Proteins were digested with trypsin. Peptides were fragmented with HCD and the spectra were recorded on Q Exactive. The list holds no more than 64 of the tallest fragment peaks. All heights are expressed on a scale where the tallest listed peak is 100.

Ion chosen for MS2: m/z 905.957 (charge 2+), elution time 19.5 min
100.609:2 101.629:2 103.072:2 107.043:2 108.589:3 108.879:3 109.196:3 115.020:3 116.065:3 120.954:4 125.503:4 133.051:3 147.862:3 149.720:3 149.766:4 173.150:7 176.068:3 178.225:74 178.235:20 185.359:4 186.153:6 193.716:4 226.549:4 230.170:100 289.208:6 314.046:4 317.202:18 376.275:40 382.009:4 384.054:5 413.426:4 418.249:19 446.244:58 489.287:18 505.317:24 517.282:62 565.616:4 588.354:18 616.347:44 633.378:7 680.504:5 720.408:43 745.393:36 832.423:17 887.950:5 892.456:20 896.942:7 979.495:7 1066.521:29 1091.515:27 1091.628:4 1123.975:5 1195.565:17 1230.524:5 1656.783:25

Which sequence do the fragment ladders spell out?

Neutral mass 1809.899 Da (precursor m/z 905.957, 2+).

Series: y; read from: C-terminus; start: water plus a proton (19.018):
y1 376.275: +357.257 = K(+229.16)
y2 505.317: +129.042 = E
y3 633.378: +128.061 = Q
y4 720.408: +87.030 = S
y6 892.456: +172.048 = a gap that fits D + G (order open)
y7 979.495: +87.039 = S
y8 1066.521: +87.026 = S
y9 1195.565: +129.044 = E
MH+ - last y ion: 615.34 = an unassigned stretch

Beginning at a proton (1.007), read the b ions from the N-terminus:
b1 317.202: +316.195 = S with the terminal +229.16
b2 446.244: +129.042 = E
b3 517.282: +71.038 = A
b4 616.347: +99.065 = V
b5 745.393: +129.046 = E
b6 832.423: +87.030 = S

So far the sequence reads (+229.16)-SEAVESS{172.048}SQEK(+229.16), with masses in place of the unread parts.

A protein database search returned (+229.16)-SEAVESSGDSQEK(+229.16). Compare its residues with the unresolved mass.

- GD: calculated 172.048, observed 172.048
The peptide's calculated mass is 1809.900 Da.

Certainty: 99%
Matched peaks: 230.170 (tag ion) | 289.208 (a1) | 317.202 (b1) | 376.275 (y1) | 418.249 (a2) | 446.244 (b2) | 489.287 (a3) | 505.317 (y2) | 517.282 (b3) | 588.354 (a4) | 616.347 (b4) | 633.378 (y3) | 720.408 (y4) | 745.393 (b5) | 832.423 (b6) | 892.456 (y6) | 979.495 (y7) | 1066.521 (y8) | 1195.565 (y9)